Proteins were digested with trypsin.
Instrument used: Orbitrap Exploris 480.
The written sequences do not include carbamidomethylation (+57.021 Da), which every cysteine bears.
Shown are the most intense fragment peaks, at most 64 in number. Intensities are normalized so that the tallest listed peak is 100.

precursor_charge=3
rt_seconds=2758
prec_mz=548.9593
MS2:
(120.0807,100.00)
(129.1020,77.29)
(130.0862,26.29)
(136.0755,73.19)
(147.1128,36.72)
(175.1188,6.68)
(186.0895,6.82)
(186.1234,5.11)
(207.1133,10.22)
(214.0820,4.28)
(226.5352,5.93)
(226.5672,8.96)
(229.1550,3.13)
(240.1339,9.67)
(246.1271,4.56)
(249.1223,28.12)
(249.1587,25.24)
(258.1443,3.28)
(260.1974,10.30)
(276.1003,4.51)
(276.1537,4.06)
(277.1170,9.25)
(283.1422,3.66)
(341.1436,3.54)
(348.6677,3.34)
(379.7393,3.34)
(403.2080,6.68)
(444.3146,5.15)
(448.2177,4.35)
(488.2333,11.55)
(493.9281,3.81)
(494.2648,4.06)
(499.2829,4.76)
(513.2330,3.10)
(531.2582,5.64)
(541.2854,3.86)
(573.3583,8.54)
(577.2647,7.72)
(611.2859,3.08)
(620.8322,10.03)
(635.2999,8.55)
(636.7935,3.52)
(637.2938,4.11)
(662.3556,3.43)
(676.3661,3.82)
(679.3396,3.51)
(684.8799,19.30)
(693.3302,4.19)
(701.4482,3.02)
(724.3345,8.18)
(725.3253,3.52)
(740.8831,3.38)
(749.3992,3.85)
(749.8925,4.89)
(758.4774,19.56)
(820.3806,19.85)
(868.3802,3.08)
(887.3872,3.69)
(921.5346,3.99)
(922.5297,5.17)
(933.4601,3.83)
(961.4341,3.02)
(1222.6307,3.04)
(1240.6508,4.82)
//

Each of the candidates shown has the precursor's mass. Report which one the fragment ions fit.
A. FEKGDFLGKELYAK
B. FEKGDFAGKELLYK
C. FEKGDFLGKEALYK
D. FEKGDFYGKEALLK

Best fit: D

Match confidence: confident
Peak labels: y1 = 147.11 | y2 = 260.20 | y4 = 444.31 | y5 = 573.36 | y6 = 701.45 | y7 = 758.48 | y7 2+ = 379.74 | y8 = 921.53 | y11 = 1240.65 | y11 2+ = 620.83 | y12 2+ = 684.88 | y13 2+ = 749.40 | b2 = 277.12 | b5 = 577.26 | b6 = 724.33 | b7 = 887.39 | b11 2+ = 636.79 | b12 2+ = 693.33 | b13 2+ = 749.89 | y1-H2O = 129.10 | y1-NH3 = 130.09 | y11-H2O = 1222.63 | y12-NH3 2+ = 676.37 | b13-H2O 2+ = 740.88 | a2 = 249.12 | internal-KG = 186.12 | internal-EK-H2O = 240.13 | internal-EK = 258.14 | internal-KGDF = 448.22 | Imm-F = 120.08 | Imm-Y = 136.08 | b11 2+ M+1 = 637.29